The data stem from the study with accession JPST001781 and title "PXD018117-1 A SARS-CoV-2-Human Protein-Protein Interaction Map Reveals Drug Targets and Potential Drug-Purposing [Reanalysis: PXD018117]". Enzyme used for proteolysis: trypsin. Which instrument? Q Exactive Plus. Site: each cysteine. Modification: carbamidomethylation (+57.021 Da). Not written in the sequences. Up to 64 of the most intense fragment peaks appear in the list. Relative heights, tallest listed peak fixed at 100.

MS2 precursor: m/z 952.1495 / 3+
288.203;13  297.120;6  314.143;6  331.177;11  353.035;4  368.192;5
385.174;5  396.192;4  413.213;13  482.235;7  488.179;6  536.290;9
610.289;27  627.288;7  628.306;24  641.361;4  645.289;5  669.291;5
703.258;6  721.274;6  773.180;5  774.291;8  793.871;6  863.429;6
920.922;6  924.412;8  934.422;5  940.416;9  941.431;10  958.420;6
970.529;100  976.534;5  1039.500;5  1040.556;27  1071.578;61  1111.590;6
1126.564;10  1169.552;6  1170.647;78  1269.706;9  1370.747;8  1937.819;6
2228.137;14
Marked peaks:
288.203 y2 +LR
970.529 y8
1071.578 y9 +T
536.290 y9 2+
1170.647 y10 +V
1269.706 y11 +V
1370.747 y12 +T
314.143 b3 +QAN
413.213 b4 +V
628.306 b6 +SQ
941.431 b9 +PDT
297.120 b3-NH3
396.192 b4-NH3
482.235 b5-H2O
610.289 b6-H2O
924.412 b9-NH3
Best hit: QANVSQPDTPFGGGQTVVTPQTQIDLR
Match confidence: probable, 90%
Alternatives: none
Modified residues: none
Molecular formula: C122H196N36O43
Calculated mass: 2853.4257 Da
Intensity explained: 66%
Cleavages seen: 10 of 26
Order taken from the database: Q1-N3, S5-Q6, P7-T9, P10-Q15, P20-D25, L26-R27